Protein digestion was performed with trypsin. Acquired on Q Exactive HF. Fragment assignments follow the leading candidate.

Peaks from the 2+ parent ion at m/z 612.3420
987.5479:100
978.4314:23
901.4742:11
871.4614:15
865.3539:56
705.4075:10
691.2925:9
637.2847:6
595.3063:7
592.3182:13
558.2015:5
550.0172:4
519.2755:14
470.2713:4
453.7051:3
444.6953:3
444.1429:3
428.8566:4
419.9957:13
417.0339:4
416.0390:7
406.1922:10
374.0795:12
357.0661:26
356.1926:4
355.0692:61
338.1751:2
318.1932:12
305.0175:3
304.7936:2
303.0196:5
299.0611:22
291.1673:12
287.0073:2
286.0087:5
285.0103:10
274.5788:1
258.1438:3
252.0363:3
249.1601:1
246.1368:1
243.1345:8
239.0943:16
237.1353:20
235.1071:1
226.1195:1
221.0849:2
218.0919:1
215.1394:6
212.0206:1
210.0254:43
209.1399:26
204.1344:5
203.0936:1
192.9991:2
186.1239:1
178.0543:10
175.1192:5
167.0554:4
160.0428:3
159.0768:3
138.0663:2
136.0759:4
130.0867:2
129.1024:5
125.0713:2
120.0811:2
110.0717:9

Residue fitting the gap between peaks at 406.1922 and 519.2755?
The gap is 113.0833, which matches leucine or isoleucine (L/I), residue mass 113.0841.

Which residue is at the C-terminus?
That is lysine (K).

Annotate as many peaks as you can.
110.0717 → imm(H)
129.1024 → y1-H2O
130.0867 → y1-NH3
186.1239 → y2-H2O
204.1344 → y2
209.1399 → a2
237.1353 → b2
291.1673 → y3
318.1932 → b3-H2O
356.1926 → int. VQQ
406.1922 → y4
519.2755 → y5
592.3182 → b5
705.4075 → b6
871.4614 → y8-NH3
987.5479 → y9

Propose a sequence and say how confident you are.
{"HVVQQLLDSGK": "99%"}

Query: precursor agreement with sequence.
From the calculated m/z, 612.3408, an error of +2.0 ppm follows.